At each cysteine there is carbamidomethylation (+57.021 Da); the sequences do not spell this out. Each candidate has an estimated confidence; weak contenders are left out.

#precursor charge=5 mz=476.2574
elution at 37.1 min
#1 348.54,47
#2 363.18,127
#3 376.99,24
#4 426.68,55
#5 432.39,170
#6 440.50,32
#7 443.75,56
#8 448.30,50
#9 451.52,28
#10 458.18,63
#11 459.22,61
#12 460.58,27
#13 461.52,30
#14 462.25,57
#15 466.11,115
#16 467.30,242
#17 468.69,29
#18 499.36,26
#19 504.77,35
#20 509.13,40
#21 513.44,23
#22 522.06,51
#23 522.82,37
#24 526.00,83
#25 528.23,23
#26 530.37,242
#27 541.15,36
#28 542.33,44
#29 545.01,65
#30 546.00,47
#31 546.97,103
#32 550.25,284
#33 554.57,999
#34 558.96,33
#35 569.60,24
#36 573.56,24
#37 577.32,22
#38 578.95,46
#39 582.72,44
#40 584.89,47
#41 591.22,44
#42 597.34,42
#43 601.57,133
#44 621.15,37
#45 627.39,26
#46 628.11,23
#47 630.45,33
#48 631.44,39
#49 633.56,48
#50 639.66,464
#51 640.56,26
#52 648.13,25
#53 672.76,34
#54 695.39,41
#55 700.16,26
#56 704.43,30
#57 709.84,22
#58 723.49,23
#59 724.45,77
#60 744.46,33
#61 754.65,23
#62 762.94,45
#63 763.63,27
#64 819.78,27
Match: YPTHQIITELHRLAAGNVSEK, 0.99
Molecular formula: C105H169N31O32
Calculated mass: 2376.2550 Da
Precursor error: -1.8 ppm
Bonds covered: 6 of 20
Organism: Bacillus subtilis
Measured neutral mass: 2376.251 Da
Ions assigned: {"y3": 363.18, "y12 3+": 432.39, "y4": 462.25, "y15 3+": 546.97, "b16 3+": 601.57, "b17 3+": 639.66, "y7": 704.43}

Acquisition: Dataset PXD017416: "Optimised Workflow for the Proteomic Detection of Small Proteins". The specimen is from Bacillus subtilis subsp. subtilis str. 168. Conditions of this sample: strain: 168 trp+; material: cells (intracellular proteins); extract: Lys-C digest; method: LTQ Orbitrap Elite, CID. Method used for fragmentation: CID. Fragments were measured at unit resolution, so match them within 0.5 m/z.